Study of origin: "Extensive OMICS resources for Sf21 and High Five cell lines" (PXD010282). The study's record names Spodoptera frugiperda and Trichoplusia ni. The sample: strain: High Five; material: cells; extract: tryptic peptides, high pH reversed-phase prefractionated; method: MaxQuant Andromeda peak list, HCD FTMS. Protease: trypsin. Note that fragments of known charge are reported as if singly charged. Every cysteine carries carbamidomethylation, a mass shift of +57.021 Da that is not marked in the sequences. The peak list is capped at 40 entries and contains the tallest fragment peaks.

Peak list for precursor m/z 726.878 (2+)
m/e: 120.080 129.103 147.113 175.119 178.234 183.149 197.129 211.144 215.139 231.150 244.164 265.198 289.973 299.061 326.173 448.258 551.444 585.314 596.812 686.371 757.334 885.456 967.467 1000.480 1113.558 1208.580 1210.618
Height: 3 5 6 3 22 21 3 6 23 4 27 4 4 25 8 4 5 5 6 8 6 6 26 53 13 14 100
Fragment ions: Imm-F 120.080, y1-H2O 129.103, y1 147.113, int(LP-CO) 183.149, int(LP) 211.144, a2 215.139, y2 244.164, int(PID) 326.173, y4 448.258, y5 585.314, y11-H2O++ 596.812, y6 686.371, y8 885.456, y9 1000.480, y10 1113.558, y11 1210.618
Proposed sequence: ELPIDAQTHGFPK, 99%
Modifications: none
Monoisotopic mass: 1451.7409 Da
Share of listed intensity explained: 72%
Protein match: 97 kDa heat shock protein isoform X1 (LOC113508321, A0A7E5X348)
Location: 591-603
Protein's organism: Trichoplusia ni
Residues the ladder does not order: E1-L2, A6-Q7, G10-F11